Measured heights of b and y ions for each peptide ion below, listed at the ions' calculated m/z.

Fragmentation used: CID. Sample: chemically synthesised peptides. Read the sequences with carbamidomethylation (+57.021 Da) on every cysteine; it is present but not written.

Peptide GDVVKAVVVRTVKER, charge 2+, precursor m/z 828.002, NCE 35
  272.124:328 "b3"
  304.162:92 "y2"
  335.200:5 "b7++"
  371.193:220 "b4"
  432.257:147 "y3"
  444.275:16 "y7++"
  493.809:38 "y8++"
  499.287:100 "b5"
  512.319:8 "b10++"
  531.325:150 "y4"
  543.343:150 "y9++"
  562.843:48 "b11++"
  570.325:594 "b6"
  578.862:129 "y10++"
  612.377:249 "b12++"
  632.373:641 "y5"
  642.909:495 "y11++"
  669.393:384 "b7"
  676.425:177 "b13++"
  692.443:370 "y12++"
  740.946:376 "b14++"
  741.978:9999 "y13++"
  768.461:363 "b8"
  788.474:825 "y6"
  799.491:148 "y14++"
  867.530:147 "b9"
  887.542:129 "y7"
  986.611:192 "y8"
  1023.631:327 "b10"
  1085.679:175 "y9"
  1124.679:145 "b11"
  1156.716:219 "y10"
  1223.747:245 "b12"
  1284.811:90 "y11"
  1351.842:421 "b13"
  1383.879:8 "y12"
  1480.885:1914 "b14"
  1482.948:136 "y13"

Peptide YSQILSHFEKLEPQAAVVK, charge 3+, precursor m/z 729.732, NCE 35
  244.166:79 "y5++"
  246.181:239 "y2"
  251.103:109 "b2"
  308.195:55 "y6++"
  345.250:172 "y3"
  356.721:830 "y7++"
  379.161:443 "b3"
  415.214:153 "b7++"
  416.287:151 "y4"
  421.243:177 "y8++"
  487.324:303 "y5"
  492.245:691 "b4"
  541.832:656 "y10++"
  553.269:245 "b9++"
  605.329:749 "b5"
  606.353:855 "y11++"
  615.382:540 "y6"
  617.317:880 "b10++"
  673.859:2020 "b11++"
  679.888:1664 "y12++"
  692.361:1410 "b6"
  712.435:9999 "y7"
  738.380:1443 "b12++"
  748.417:1236 "y13++"
  791.933:4433 "y14++"
  829.420:671 "b7"
  841.478:2563 "y8"
  848.475:3774 "y15++"
  886.454:784 "b15++"
  905.017:5034 "y16++"
  921.973:959 "b16++"
  954.562:1744 "y9"
  969.046:2422 "y17++"
  971.507:1105 "b17++"
  976.489:921 "b8"
  1012.562:1462 "y18++"
  1021.041:961 "b18++"
  1082.657:312 "y10"
  1105.531:1728 "b9"
  1211.699:179 "y11"
  1233.626:358 "b10"
  1346.710:84 "b11"
  1358.768:90 "y12"
  1475.753:221 "b12"

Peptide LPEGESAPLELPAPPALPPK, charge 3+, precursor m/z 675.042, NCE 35
  211.144:92 "b2"
  244.166:146 "y2"
  263.173:180 "y5++"
  311.700:195 "y6++"
  340.187:597 "b3"
  341.218:942 "y3"
  360.226:2312 "y7++"
  397.208:239 "b4"
  444.271:5517 "y9++"
  454.302:240 "y4"
  500.813:1489 "y10++"
  525.340:143 "y5"
  526.251:693 "b5"
  565.334:281 "y11++"
  613.283:793 "b6"
  622.392:710 "y6"
  684.320:627 "b7"
  705.921:166 "y14++"
  719.445:3532 "y7"
  749.437:133 "y15++"
  781.373:702 "b8"
  790.482:864 "y8"
  842.469:1577 "y17++"
  887.535:9999 "y9"
  894.457:888 "b9"
  955.517:205 "y19++"
  1000.619:278 "y10"
  1023.499:5165 "b10"
  1129.662:75 "y11"
  1136.583:4028 "b11"
  1233.636:32 "b12"
  1304.673:341 "b13"